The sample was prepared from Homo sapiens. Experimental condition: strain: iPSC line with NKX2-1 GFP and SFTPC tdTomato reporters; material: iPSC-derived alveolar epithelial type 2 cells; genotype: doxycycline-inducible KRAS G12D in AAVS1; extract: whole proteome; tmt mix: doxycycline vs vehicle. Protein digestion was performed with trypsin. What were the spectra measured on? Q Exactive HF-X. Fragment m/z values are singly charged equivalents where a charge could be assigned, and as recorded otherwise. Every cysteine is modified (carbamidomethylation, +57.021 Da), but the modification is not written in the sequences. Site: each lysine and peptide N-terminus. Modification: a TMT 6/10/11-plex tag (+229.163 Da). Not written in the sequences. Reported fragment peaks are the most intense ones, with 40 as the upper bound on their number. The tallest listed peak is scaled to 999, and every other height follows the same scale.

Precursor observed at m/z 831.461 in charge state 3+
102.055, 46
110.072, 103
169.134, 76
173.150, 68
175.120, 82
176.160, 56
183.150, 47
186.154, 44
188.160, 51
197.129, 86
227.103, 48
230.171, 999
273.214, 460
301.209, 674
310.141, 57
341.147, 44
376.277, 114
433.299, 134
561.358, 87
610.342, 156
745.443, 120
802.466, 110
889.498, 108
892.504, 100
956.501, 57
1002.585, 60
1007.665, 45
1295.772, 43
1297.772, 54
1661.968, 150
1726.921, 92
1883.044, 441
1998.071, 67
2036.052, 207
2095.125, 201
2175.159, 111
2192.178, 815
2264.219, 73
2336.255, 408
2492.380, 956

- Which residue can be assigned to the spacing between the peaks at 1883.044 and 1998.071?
  Delta = 115.027; match: aspartate (D) (residue mass 115.027).

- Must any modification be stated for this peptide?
  Nope.

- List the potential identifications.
  APPDGMSGPRPVVLSGPSGAGK
Estimated confidence: 99%

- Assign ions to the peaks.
  169.134 [internal PV-CO], 197.129 [internal PV], 230.171 [cleaved tag], 273.214 [a1], 301.209 [b1], 310.141 [internal PPD], 376.277 [y1], 433.299 [y2], 561.358 [y4], 610.342 [b4], 745.443 [y6], 802.466 [y7], 889.498 [y8], 1002.585 [y9], 1297.772 [y12], 1883.044 [y18], 1998.071 [y19], 2095.125 [y20], 2175.159 [y21-NH3], 2192.178 [y21], 2492.380 [parent]